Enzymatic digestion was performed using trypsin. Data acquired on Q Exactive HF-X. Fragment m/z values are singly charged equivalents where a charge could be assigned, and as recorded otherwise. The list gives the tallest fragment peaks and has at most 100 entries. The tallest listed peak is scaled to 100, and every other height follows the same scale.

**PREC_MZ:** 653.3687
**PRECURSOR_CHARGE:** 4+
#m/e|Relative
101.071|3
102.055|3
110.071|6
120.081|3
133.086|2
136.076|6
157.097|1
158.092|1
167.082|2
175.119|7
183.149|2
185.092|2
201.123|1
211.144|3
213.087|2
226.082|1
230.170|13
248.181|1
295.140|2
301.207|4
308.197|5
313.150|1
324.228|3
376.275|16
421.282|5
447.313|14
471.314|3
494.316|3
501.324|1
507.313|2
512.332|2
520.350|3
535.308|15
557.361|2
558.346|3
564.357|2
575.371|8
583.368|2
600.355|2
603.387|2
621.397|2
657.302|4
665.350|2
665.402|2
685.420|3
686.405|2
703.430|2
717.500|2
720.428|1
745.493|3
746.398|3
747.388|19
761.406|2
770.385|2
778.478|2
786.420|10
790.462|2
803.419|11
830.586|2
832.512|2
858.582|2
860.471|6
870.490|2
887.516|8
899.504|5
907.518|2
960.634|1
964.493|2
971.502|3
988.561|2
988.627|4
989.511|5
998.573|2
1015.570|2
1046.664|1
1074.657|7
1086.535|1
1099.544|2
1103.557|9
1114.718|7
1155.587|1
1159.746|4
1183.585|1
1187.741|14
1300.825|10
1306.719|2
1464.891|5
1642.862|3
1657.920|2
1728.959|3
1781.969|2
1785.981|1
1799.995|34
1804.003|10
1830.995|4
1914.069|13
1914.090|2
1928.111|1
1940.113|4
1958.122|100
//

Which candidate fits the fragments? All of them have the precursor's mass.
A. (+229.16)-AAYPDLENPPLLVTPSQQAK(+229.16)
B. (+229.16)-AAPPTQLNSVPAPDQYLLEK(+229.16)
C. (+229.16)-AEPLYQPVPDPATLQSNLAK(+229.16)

Result: A, (+229.16)-AAYPDLENPPLLVTPSQQAK(+229.16).

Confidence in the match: firm, 99%
Peaks accounted for: 747.388: b5 | 376.275: y1 | 535.308: b3 | 447.313: y2 | 230.170: tag ion | 1103.557: b8 | 887.516: y6 | 575.371: y3 | 136.076: imm. Y | 860.471: b6 | 421.282: internal-PPLL | 308.197: internal-PPL | 989.511: b7 | 301.207: b1 | 324.228: internal-PLL | 101.071: imm. Q | 102.055: imm. E | 558.346: y3-NH3 | 520.350: internal-PPLLV | 685.420: y4-H2O | 971.502: b7-H2O | 686.405: y4-NH3 | 621.397: internal-PPLLVT | 507.313: a3 | 790.462: y5 | 557.361: y3-H2O | 295.140: internal-PSQ-H2O | 870.490: y6-NH3 | 703.430: y4 | 988.561: y7 | 1183.585: b9-NH3 | 313.150: internal-PSQ | 1086.535: b8-NH3